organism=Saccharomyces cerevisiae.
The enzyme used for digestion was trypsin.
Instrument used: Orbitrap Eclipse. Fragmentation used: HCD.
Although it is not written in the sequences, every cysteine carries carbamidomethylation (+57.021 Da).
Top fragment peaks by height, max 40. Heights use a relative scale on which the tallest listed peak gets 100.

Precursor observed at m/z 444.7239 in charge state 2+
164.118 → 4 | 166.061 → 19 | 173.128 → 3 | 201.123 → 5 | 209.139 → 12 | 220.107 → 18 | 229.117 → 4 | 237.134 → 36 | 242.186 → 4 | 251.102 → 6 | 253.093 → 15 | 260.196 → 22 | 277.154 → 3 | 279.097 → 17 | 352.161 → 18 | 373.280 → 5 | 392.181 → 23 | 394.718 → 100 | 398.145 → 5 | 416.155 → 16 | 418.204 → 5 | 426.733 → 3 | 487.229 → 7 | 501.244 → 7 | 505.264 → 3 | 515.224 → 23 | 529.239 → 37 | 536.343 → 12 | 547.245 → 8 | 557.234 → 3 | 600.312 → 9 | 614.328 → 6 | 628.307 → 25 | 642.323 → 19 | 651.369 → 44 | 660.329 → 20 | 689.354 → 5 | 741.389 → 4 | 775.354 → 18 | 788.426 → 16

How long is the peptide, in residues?
Peptide length = 7 residues.

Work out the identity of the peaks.
418.204 (y(3) +NER); 547.245 (y(4) +E); 660.329 (y(5) +L); 775.354 (y(6) +D); 229.117 (b(2) +LD); 529.239 (y(4)-H2O); 642.323 (y(5)-H2O); 201.123 (a(2))

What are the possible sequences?
LDLENER
Est. probability: 0.99
Probable second peptide in the scan: VHDYLLK, charge 2, m/z 444.25; its peaks: 237.134 (b(2)); 260.196 (y(2)); 352.161 (b(3)); 373.280 (y(3)); 515.224 (b(4)); 536.343 (y(4)); 628.307 (b(5)); 651.369 (y(5)); 741.389 (b(6)); 788.426 (y(6))